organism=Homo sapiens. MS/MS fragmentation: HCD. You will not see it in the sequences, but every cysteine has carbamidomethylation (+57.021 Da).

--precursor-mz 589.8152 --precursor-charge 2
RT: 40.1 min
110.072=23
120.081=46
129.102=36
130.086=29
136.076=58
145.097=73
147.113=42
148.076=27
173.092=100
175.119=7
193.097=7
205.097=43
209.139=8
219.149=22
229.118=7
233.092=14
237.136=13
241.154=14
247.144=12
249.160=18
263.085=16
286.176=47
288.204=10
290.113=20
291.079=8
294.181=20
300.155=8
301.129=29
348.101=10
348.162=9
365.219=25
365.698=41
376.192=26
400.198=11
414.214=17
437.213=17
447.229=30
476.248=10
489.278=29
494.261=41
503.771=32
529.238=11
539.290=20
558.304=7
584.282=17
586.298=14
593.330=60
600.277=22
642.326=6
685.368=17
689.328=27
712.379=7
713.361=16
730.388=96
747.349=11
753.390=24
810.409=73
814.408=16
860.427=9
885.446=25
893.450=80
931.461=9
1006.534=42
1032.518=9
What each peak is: y1 +K at 147.113 | y2 +F at 294.181 | y3 +A at 365.219 | y4 +E at 494.261 | y5 +V at 593.330 | y6 +H at 730.388 | y6(2+) at 365.698 | y7 +Y at 893.450 | y7(2+) at 447.229 | y8 +L at 1006.534 | y8(2+) at 503.771 | y9(2+) +A at 539.290 | b2 +TA at 173.092 | b3 +L at 286.176 | b5 +YH at 586.298 | b6 +V at 685.368 | b7 +E at 814.408 | b8 +A at 885.446 | b9 +F at 1032.518 | y1-H2O at 129.102 | y1-NH3 at 130.086 | y4-H2O at 476.248 | y6-H2O at 712.379 | y6-NH3 at 713.361 | a2 at 145.097 | a5 at 558.304 | int(HV-CO) at 209.139 | int(VE) at 229.118 | int(HV) at 237.136 | int(VEA) at 300.155 | int(YH) at 301.129 | int(YHV) at 400.198 | int(LYH) at 414.214 | int(HVEA) at 437.213 | int(YHVE) at 529.238 | imm. H at 110.072 | imm. F at 120.081 | imm. Y at 136.076
Candidates, best first:
1. TALYHVEAFK (0.99)
Theoretical neutral mass: 1177.6132 Da
Mass error: +2.3 ppm
Share of listed intensity explained: 71%
Cleavages seen: 9 of 9
Protein match: Multiple inositol polyphosphate phosphatase 1 (MINPP1, Q9UNW1)
Position in protein: 244-253
Protein's organism: Homo sapiens
Residues the ladder does not order: none